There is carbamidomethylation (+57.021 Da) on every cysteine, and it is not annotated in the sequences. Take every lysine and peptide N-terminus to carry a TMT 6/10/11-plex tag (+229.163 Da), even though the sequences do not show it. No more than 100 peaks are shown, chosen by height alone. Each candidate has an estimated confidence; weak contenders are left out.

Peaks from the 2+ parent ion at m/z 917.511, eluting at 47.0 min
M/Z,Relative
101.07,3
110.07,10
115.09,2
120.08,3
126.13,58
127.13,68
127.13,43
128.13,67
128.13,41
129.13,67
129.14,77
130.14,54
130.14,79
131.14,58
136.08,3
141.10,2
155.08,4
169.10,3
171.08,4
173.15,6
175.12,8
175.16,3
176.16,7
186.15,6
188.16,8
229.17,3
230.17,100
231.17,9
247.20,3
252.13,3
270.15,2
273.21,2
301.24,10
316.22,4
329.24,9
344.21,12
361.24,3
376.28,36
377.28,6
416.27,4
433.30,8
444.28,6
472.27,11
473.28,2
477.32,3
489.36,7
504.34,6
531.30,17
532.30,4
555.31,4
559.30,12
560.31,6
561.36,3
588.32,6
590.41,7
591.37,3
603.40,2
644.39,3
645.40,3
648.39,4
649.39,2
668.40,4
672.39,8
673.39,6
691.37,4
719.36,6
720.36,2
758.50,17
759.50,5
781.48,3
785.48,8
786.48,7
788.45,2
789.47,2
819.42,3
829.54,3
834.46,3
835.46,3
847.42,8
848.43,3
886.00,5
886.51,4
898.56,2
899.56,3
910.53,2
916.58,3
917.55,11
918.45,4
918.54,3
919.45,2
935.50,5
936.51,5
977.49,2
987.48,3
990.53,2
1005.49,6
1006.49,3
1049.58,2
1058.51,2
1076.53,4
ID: VSDGMQASAPATLK
Reliability: almost certain, 99%
Chemical formula: C73[13C]8H138N18[15N]2O25S | Calculated mass: 1833.0072 Da | Matched intensity: 77% | Bonds covered: 11 of 13 | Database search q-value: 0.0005 | Organism: Mus musculus
Fragment matches:
m/z 230.17: whole tag
m/z 130.14: reporter
m/z 129.14: reporter
m/z 127.13: reporter
m/z 128.13: reporter
m/z 129.13: reporter
m/z 131.14: reporter
m/z 126.13: reporter
m/z 130.14: reporter
m/z 127.13: reporter
m/z 128.13: reporter
m/z 376.28: y1
m/z 531.30: b3
m/z 758.50: y5
m/z 301.24: a1
m/z 231.17: whole tag isotope
m/z 329.24: b1
m/z 847.42: b6
m/z 590.41: y3
m/z 489.36: y2
m/z 719.36: b5
m/z 377.28: y1 isotope
m/z 588.32: b4
m/z 1005.49: b8
m/z 759.50: y5 isotope
m/z 691.37: a5
m/z 532.30: b3 isotope
m/z 1076.53: b9
m/z 416.27: b2
m/z 819.42: a6
m/z 987.48: b8-H2O
m/z 829.54: y6
m/z 1006.49: b8 isotope
m/z 848.43: b6 isotope
m/z 252.13: int. PAT-H2O
m/z 101.07: imm(Q)
m/z 1058.51: b9-H2O
m/z 977.49: a8
m/z 898.56: y7-H2O
m/z 720.36: b5 isotope
m/z 270.15: int. PAT

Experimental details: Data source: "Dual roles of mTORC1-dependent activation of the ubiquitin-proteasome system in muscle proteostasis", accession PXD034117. Organism(s): Mus musculus. The sample: material: skeletal muscle. Cleaved with trypsin. Mass spectrometer used: Q Exactive HF.